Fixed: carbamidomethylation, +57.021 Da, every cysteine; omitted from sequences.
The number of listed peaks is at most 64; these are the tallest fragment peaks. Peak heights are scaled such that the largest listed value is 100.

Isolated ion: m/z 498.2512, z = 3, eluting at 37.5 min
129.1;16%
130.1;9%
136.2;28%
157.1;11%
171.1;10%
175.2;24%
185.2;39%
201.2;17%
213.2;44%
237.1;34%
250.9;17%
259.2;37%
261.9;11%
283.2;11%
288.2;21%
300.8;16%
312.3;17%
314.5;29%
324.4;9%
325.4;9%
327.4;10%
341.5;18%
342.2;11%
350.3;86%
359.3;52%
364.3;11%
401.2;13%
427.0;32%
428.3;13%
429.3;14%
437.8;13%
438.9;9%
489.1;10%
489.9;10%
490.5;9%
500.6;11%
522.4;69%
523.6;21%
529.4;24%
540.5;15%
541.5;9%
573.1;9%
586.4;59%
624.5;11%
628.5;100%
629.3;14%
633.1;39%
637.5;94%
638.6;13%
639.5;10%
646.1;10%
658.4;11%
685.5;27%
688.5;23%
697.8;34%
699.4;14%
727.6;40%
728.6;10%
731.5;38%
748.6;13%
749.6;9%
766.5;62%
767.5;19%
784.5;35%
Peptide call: VERDQVEDYALR
ID confidence: very strong
Modified residues: none
Explained intensity: 42%
Bond coverage: 10 of 11
Residues whose order the peaks leave open: R3-D4
Assignments:
175.2 y(1)
288.2 y(2)
359.3 y(3)
522.4 y(4)
637.5 y(5)
766.5 y(6)
633.1 y(10)++
697.8 y(11)++
250.9 b(4)++
628.5 b(5)
727.6 b(6)
364.3 b(6)++
201.2 a(2)
136.2 imm(Y)
629.3 b(5) iso1
638.6 y(5) iso1
728.6 b(6) iso1
767.5 y(6) iso1

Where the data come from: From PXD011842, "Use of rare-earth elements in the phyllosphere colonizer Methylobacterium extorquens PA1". The sample was prepared from Methylorubrum extorquens PA1. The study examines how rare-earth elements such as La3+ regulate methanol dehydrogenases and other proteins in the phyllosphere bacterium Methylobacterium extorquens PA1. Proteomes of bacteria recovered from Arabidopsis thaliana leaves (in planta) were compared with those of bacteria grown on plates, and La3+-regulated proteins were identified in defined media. Sample details: strain: PA1; material: bacterial cells. The protein sample was treated with trypsin for digestion. For these measurements the instrument was Orbitrap Fusion and fragmentation was done by HCD. Low-resolution MS/MS; allow 0.5 m/z on fragment masses.